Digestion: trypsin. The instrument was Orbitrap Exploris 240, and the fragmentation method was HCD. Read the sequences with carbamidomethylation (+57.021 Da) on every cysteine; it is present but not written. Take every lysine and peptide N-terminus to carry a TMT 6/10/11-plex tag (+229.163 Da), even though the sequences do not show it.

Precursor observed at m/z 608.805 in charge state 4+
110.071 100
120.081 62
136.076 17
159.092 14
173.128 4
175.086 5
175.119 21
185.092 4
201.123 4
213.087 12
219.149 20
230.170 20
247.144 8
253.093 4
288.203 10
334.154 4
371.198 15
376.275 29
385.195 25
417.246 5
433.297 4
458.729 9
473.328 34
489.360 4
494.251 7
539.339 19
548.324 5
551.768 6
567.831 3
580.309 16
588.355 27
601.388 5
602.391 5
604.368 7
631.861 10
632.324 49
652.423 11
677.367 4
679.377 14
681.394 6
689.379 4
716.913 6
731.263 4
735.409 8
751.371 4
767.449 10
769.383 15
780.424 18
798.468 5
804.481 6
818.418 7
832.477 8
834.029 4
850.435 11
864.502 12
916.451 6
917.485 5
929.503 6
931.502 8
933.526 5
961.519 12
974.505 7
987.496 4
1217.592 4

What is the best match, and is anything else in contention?
#1 TWDHFWLNEGHTVYLER - confident, 99%

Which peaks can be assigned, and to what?
175.119,y1
417.246,y3
580.309,y4
679.377,y5
780.424,y6
917.485,y7
974.505,y8
1217.592,y10
632.324,b3
769.383,b4
385.195,b4(2+)
916.451,b5
458.729,b5(2+)
551.768,b6(2+)
751.371,b4-18
173.128,TV-28 internal
201.123,TV internal
253.093,DH internal
334.154,FW internal
110.071,imm H
120.081,imm F
136.076,imm Y
159.092,imm W
230.170,whole tag

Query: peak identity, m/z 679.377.
Peak m/z 679.377 -> y5: the last 5 residues (VYLER), charge 1+.